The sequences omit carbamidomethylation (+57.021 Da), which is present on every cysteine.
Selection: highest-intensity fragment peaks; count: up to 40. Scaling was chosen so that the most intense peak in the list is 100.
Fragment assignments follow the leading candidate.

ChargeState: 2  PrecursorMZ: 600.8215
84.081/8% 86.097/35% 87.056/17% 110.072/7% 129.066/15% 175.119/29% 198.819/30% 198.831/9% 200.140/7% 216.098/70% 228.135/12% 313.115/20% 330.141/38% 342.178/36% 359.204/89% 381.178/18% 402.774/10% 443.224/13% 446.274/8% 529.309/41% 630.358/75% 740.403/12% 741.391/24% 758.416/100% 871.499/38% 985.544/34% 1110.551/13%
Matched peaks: 175.119 = y1 +R; 359.204 = y3 +PS; 529.309 = y5 +GI; 630.358 = y6 +T; 758.416 = y7 +Q; 871.499 = y8 +L; 985.544 = y9 +N; 216.098 = b2 +TN; 330.141 = b3 +N; 443.224 = b4 +L; 342.178 = y3-NH3; 740.403 = y7-H2O; 741.391 = y7-NH3; 313.115 = b3-NH3; 200.140 = internal-NL-CO; 228.135 = internal-NL; 86.097 = imm(L/I); 87.056 = imm(N)
Putative peptide: TNNLQTGIPSR
Reliability: near certain
Modifications: none; Precursor mass error: +2.2 ppm; Backbone bonds with an ion: 7 of 10; Termini: one end was not made by the enzyme; Order not shown by the fragments: T1-N2, G7-I8, P9-S10

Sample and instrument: The sample is from Rattus norvegicus. Recorded for this sample: method: nanoLC-MS/MS, data-dependent acquisition, label-free. The proteins had been digested by trypsin.